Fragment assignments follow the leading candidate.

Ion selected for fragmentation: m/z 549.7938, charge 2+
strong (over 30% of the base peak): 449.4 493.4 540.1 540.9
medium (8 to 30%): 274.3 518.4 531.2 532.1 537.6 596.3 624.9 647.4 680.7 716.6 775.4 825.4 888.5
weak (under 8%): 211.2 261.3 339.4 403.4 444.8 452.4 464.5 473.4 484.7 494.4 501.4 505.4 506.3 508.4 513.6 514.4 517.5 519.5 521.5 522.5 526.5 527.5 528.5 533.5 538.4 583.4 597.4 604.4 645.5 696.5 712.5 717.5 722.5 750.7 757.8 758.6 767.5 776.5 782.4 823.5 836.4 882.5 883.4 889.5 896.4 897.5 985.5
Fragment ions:
| m/z | ion |
|---|---|
| 274.3 | y2 +VR |
| 403.4 | y3 +E |
| 518.4 | y4 +D |
| 647.4 | y5 +E |
| 775.4 | y6 +Q |
| 888.5 | y7 +L |
| 444.8 | y7 2+ |
| 985.5 | y8 +P |
| 493.4 | y8 2+ |
| 211.2 | b2 +LP |
| 452.4 | b4 +LQ |
| 696.5 | b6 +ED |
| 825.4 | b7 +E |
| 501.4 | y4-NH3 |
| 519.5 | y4 13C |
| 776.5 | y6 13C |
| 889.5 | y7 13C |
ID: LPLQEDEVR (prob. 0.99)
Mods: none | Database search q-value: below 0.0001 | Precursor neutral mass: 1097.573 Da | Order not fixed by the main ion series: V8-R9

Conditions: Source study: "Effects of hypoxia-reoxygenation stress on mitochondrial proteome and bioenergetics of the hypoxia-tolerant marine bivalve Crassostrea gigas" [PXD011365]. Species: Magallana gigas. Recorded for this sample: material: gill mitochondria; extract: phosphoprotein-enriched mitochondrial proteins. The digest was prepared with trypsin. Expect fragment mass errors of up to 0.5 m/z.